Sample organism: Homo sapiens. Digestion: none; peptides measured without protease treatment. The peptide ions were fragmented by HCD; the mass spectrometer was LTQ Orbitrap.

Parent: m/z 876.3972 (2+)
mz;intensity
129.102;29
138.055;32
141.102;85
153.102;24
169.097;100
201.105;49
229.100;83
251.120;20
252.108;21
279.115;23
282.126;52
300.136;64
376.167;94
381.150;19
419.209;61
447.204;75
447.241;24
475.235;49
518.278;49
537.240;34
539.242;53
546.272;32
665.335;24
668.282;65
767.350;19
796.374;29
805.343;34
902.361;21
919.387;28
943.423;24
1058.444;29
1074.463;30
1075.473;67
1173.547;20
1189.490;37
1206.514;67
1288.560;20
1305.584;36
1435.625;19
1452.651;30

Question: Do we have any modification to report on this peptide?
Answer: Modifications to report: none.

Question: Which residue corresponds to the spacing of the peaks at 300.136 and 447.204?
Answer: The gap is 147.068, which matches phenylalanine (F), residue mass 147.068.

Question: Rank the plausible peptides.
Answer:
1. APMFVMGVNHEKYDN, 99%

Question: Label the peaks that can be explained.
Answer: 141.10 a2, 169.10 b2, 201.11 int(PM-CO), 229.10 int(PM), 251.12 int(MF-CO), 252.11 int(NH), 279.12 int(MF), 282.13 b3-H2O, 300.14 b3, 376.17 int(PMF), 381.15 int(NHE), 419.21 a4, 447.20 b4, 475.24 int(PMFV), 518.28 a5, 539.24 y4, 546.27 b5, 668.28 y5, 805.34 y6, 902.36 y7-NH3, 919.39 y7, 1058.44 y9-NH3, 1075.47 y9, 1189.49 y10-NH3, 1206.51 y10, 1288.56 y11-NH3, 1305.58 y11, 1435.63 y12-NH3, 1452.65 y12

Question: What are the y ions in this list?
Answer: y4, y5, y6, y7, y9, y10, y11 and y12.